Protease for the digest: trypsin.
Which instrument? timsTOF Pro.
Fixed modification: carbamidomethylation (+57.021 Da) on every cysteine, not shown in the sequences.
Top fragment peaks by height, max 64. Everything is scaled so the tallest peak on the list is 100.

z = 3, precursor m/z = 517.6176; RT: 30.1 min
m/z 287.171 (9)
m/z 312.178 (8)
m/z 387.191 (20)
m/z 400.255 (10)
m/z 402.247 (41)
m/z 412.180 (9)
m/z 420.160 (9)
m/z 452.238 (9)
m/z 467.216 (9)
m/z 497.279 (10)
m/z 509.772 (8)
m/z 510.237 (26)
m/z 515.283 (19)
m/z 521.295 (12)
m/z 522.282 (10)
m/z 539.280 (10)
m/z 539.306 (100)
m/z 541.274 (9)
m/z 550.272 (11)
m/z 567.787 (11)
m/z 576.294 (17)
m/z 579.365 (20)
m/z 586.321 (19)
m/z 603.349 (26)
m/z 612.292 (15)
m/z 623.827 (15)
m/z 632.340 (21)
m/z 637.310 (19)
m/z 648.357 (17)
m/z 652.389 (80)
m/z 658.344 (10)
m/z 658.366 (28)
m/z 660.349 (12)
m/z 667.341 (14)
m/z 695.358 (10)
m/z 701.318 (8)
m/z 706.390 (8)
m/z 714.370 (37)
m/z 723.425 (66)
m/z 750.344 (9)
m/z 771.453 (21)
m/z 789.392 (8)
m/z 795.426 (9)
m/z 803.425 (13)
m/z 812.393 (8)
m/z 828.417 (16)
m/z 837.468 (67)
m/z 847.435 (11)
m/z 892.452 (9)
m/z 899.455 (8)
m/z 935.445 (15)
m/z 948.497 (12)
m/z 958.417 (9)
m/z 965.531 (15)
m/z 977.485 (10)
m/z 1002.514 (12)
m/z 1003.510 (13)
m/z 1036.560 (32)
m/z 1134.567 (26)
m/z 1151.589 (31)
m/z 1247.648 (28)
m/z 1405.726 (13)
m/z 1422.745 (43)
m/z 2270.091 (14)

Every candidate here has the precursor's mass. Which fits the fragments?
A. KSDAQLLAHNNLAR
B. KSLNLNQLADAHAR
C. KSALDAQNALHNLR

KSALDAQNALHNLR, candidate C. Matched b and y ion counts: 2 for A, 1 for B and 17 for C.

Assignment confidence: 99%
Identified fragments: 539.31 = y4, 652.39 = y5, 837.47 = y7, 723.43 = y6, 1422.75 = y13, 402.25 = y3, 714.37 = b7, 1036.56 = y9, 1151.59 = y10, 1247.65 = y11-NH3, 1134.57 = y10-NH3, 387.19 = internal-SALD, 515.28 = b5, 586.32 = b6, 576.29 = y10++, 828.42 = b8, 965.53 = y8, 623.83 = y11-H2O++, 1405.73 = y13-NH3, 948.50 = y8-NH3, 521.30 = y4-H2O, 567.79 = y10-NH3++, 400.26 = b4, 522.28 = y4-NH3, 287.17 = b3, 899.46 = b9, 706.39 = y6-NH3